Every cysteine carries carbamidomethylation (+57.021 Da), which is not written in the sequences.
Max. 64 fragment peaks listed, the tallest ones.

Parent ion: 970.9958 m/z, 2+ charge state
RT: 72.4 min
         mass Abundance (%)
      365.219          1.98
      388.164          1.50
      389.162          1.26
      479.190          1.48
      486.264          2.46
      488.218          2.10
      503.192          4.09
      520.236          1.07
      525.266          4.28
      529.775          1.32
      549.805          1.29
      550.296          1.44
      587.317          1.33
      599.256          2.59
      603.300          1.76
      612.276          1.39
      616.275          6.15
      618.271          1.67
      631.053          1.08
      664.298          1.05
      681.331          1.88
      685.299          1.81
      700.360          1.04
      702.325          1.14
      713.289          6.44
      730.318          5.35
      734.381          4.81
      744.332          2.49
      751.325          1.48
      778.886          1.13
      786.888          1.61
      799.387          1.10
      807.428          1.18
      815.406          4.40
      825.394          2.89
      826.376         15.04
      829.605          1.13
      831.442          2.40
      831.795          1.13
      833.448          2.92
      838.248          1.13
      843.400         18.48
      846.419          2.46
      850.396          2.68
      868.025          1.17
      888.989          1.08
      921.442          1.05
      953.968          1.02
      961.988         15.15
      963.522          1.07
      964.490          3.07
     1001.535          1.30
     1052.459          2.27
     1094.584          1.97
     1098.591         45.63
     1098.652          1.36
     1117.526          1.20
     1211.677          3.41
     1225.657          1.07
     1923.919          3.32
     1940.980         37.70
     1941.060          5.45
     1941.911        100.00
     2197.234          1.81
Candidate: QVDCLNLPPAVFTNPQK [98%]
Explained intensity: 53%
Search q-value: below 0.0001
Observed mass: 1939.977 Da
What each peak is:
  486.264 y_4
  587.317 y_5
  734.381 y_6
  833.448 y_7
  1001.535 y_9
  1098.591 y_10
  549.805 y_10++
  1211.677 y_11
  503.192 b_4
  616.275 b_5
  730.318 b_6
  843.400 b_7
  599.256 b_5-NH3
  713.289 b_6-NH3
  825.394 b_7-H2O
  826.376 b_7-NH3
  702.325 a_6
  815.406 a_7
  961.988 precursor-H2O++
  1940.980 precursor
  365.219 int PPAV
  388.164 int CLN
  488.218 int VDCL

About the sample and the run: The protein sample was treated with trypsin for digestion. MS instrument: timsTOF Pro.